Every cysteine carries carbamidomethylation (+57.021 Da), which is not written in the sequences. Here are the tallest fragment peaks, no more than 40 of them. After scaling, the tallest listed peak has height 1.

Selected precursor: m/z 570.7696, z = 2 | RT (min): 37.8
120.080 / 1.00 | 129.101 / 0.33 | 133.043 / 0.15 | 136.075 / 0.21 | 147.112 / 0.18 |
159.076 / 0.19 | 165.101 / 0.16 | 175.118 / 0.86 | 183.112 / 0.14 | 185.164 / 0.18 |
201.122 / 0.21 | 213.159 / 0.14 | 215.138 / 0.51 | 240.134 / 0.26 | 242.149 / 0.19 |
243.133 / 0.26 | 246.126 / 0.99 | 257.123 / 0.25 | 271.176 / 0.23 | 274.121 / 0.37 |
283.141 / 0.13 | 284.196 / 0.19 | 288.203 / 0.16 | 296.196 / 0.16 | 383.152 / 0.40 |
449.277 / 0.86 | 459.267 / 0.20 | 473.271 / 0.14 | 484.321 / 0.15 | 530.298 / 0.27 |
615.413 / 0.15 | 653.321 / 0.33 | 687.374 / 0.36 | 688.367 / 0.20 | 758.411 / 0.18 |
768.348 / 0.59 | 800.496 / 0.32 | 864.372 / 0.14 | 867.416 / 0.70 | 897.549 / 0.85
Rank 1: CLVDYISDR, confident, 99%
Formula: C48H77N13O17S | Calculated monoisotopic mass: 1139.5281 Da | Error: -3.0 ppm | Matched intensity: 32% | Source protein: Condensin complex subunit capg-1 (capg-1, G5EFJ4) | Protein positions: 508-516 | Precursor neutral mass: 1139.525 Da | Stretches of unproven order: C1-L2, Y5-D8
Assigned peaks: 175.118 is y1, 653.321 is y5, 768.348 is y6, 867.416 is y7, 274.121 is b2, 133.043 is a1, 246.126 is a2, 136.075 is Imm-Y

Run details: The origin of the sample is Caenorhabditis elegans. Protease: trypsin. Fragmentation by HCD; spectra measured on Orbitrap Exploris 480.